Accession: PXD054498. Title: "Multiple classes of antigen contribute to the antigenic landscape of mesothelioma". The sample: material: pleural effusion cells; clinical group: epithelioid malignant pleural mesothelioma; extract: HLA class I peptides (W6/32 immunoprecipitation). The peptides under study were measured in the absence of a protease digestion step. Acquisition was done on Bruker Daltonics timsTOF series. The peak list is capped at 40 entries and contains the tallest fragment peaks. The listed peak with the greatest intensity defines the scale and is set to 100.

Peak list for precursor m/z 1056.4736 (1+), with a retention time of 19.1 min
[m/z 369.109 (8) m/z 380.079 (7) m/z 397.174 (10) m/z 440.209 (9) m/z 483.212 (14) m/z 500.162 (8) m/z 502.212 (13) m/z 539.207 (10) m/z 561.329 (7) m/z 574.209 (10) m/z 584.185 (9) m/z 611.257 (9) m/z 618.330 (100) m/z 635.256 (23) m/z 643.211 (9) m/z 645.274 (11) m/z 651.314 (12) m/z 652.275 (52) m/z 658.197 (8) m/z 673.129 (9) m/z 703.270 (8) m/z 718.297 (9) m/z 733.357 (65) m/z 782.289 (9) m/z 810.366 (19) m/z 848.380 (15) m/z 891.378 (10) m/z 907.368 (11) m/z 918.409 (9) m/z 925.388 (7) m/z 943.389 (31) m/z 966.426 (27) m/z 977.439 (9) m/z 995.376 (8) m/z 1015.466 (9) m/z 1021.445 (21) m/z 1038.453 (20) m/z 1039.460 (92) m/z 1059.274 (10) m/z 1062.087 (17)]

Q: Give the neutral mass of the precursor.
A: 1055.466 Da, from (m/z − 1.00728) × 1.

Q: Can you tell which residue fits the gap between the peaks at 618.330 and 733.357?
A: The difference is 115.027, which corresponds to aspartate (D), residue mass 115.027.

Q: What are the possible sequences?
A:
- AHDDGRWSL | almost certain

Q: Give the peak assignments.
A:
* 618.330 = y5
* 635.256 = b6-NH3
* 652.275 = b6
* 733.357 = y6
* 848.380 = y7
* 907.368 = b8-H2O
* 925.388 = b8
* 1038.453 = precursor-H2O
* 1039.460 = precursor-NH3